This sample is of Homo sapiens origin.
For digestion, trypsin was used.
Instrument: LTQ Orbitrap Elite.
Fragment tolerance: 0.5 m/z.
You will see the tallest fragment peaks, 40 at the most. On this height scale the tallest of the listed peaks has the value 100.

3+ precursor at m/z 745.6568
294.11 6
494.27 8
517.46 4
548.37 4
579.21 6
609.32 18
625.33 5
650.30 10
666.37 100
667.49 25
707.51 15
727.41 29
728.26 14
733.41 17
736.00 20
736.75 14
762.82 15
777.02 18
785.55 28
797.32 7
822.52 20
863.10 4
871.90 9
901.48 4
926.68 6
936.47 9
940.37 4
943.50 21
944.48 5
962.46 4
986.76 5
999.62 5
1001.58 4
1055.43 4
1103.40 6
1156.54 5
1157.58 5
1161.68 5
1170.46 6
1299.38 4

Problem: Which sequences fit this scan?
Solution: FK[Label:2H(4)]DDDGDEEDENGVGDAELR[Label:13C(6)] (99%)

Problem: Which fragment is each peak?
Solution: [(294.11, "y2"), (494.27, "y4"), (609.32, "y5"), (625.33, "b5"), (650.30, "b11^2"), (666.37, "y6"), (667.49, "y6 iso1"), (707.51, "b12^2"), (736.00, "b13^2"), (785.55, "b14^2"), (797.32, "b7"), (822.52, "y8"), (936.47, "y9"), (962.46, "b18-H2O^2"), (1055.43, "b9"), (1170.46, "b10"), (1299.38, "b11")]

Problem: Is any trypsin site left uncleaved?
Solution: Count: 0.

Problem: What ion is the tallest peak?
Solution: m/z 666.37 is identified as y6, representing the last 6 residues (GDAELR), charge 1+.